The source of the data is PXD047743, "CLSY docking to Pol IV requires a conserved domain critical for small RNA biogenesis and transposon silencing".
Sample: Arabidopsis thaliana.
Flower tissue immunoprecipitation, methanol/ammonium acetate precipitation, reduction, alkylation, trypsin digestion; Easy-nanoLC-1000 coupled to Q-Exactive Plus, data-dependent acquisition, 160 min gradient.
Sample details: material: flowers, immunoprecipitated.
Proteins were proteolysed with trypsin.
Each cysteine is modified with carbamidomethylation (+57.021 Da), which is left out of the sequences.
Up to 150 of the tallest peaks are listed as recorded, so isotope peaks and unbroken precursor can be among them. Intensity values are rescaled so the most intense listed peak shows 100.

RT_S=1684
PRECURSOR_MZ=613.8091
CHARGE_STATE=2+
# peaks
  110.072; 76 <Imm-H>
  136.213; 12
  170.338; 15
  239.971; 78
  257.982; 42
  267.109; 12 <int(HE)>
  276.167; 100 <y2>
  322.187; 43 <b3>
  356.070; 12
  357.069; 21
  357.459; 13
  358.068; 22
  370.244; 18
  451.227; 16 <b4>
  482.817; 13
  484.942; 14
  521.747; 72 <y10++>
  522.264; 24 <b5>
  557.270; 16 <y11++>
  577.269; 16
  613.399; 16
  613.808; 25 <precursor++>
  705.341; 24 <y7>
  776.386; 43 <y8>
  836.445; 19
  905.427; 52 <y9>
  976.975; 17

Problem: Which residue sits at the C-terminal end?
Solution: That is arginine (R).

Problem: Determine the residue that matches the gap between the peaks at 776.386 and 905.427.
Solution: Spacing 129.041 -> glutamate (E), residue mass 129.043.

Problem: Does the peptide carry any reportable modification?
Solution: No, none to report.

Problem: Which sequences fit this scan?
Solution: LAHEASGVADTR (99%)

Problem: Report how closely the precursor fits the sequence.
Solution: Theoretical m/z 613.8098; mass error -1.2 ppm.

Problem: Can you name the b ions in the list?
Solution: b3, b4 and b5.